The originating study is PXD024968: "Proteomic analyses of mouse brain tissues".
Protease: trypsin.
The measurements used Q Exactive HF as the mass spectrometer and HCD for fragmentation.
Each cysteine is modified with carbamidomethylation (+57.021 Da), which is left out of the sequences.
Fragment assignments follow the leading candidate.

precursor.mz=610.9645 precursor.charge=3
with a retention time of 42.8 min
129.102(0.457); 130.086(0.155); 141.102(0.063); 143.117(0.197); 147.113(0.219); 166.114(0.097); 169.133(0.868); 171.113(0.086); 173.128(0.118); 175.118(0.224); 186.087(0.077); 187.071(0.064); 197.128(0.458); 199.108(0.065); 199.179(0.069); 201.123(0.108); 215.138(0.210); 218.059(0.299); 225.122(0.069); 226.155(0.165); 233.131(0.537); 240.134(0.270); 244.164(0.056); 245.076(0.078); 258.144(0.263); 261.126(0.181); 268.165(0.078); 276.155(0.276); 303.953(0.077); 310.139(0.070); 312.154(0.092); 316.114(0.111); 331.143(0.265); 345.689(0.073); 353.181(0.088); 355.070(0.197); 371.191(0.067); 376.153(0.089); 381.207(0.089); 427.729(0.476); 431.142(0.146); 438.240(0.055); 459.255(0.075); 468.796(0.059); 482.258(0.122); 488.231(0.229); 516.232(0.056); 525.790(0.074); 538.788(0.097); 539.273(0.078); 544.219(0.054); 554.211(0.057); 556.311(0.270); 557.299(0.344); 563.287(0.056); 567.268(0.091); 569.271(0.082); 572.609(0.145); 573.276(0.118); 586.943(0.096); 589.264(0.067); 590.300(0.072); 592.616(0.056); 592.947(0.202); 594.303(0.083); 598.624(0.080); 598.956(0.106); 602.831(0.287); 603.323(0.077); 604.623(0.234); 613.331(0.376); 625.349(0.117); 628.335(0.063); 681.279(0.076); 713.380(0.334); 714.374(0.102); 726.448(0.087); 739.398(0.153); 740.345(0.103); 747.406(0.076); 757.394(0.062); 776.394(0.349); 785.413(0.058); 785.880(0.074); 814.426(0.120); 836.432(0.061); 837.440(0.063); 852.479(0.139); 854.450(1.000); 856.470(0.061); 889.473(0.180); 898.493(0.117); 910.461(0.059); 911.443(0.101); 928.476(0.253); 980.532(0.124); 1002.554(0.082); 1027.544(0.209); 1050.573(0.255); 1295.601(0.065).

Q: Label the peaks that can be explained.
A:
ion	m/z
y1-H2O	129.102
y1-NH3	130.086
y1	147.113
b2-CH4SO	197.128
a2	233.131
y2-H2O	258.144
b2	261.126
y2	276.155
b3-CH4SO	312.154
b3	376.153
y4	488.231
y11^2	628.335
y6	713.380
b7-CH4SO	740.345
y14^2	785.880
y7	814.426
y8-H2O	910.461
y8-NH3	911.443
y8	928.476
y9	1027.544

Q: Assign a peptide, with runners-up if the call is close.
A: M[Oxidation]LDAEDIVNTPKPDEK [99%]
Probable co-eluting peptide: AVPVPTVSWHK (2+, m/z 610.84): b2 171.113, b3 268.165, y6 757.394, y7 854.450, y9 1050.573